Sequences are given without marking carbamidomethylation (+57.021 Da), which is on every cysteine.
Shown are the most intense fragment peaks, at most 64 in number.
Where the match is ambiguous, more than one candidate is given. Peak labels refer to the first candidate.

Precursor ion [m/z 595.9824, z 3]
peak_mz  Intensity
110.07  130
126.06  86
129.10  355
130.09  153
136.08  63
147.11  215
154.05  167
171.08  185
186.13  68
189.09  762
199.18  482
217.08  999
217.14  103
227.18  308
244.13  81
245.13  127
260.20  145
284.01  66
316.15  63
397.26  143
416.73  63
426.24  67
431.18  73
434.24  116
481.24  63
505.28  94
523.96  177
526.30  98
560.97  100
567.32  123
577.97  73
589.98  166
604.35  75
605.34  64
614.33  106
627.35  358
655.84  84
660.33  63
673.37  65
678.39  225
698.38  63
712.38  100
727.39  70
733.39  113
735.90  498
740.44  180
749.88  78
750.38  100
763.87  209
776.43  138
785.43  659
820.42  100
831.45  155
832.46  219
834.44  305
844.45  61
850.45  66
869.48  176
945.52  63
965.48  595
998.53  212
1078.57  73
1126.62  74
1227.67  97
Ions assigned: y1 = 147.11, y2 = 260.20, y3 = 397.26, y4 = 526.30, y5 = 627.35, y6 = 740.44, y7 = 869.48, y8 = 998.53, y9 = 1126.62, y10 = 1227.67, y10++ = 614.33, y11++ = 678.39, y12++ = 735.90, y13++ = 785.43, y13+++ = 523.96, b2 = 217.08, b3 = 316.15, b4 = 431.18, b6 = 660.33, b13++ = 763.87, b14++ = 820.42, y1-H2O = 129.10, y1-NH3 = 130.09, y7-H2O++ = 426.24, y10-H2O++ = 605.34, y12-NH3++ = 727.39, y13-H2O++ = 776.43, a2 = 189.09, p-H2O+++ = 589.98, int. DK = 244.13, int. LTEH = 481.24, Imm-H = 110.07
Putative IDs:
- SEVDKTKEELTEHIK (very high)
Modifications: none; Formula: C76H128N20O29; Error: +5.5 ppm; Bonds covered: 13 of 14; Observed mass: 1784.925 Da; Residues whose order the peaks leave open: S1-E2

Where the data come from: The sample was taken from Homo sapiens. The fragments were produced by HCD.